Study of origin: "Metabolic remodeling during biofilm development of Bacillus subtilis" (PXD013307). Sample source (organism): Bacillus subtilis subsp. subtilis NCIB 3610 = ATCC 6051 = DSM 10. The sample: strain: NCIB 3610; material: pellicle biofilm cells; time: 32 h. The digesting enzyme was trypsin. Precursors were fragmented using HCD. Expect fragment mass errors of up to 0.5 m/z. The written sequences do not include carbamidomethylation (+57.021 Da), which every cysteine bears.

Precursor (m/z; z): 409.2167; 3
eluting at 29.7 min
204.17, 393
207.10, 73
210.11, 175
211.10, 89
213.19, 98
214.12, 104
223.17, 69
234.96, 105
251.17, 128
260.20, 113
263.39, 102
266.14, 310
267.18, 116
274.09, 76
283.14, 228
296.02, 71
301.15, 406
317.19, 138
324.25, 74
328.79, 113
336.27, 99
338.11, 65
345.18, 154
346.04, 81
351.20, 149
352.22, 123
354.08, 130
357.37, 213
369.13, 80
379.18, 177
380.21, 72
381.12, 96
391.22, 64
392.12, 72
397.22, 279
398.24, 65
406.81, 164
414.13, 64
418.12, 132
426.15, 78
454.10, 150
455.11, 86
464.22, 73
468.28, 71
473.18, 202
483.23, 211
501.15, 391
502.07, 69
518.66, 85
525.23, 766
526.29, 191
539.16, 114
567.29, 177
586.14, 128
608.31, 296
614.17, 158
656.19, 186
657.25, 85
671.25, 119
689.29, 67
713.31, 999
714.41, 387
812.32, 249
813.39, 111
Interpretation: DGQIVGMGAHLK (almost certain)
Modifications: none
Calculated mass: 1224.6285 Da
Bond coverage: 8 of 11
Organism: Bacillus subtilis
Observed mass: 1224.628 Da
Residues whose order the peaks leave open: D1-Q3, L11-K12
Assigned peaks: y2 = 260.20, y3 = 397.22, y4 = 468.28, y5 = 525.23, y6++ = 328.79, y7 = 713.31, y7++ = 357.37, y8++ = 406.81, b3 = 301.15, b4 = 414.13, b7++ = 351.20, y3-H2O = 379.18, y8 or b9-NH3 = 812.32, y3 13C = 398.24, y5 13C = 526.29, y7 13C = 714.41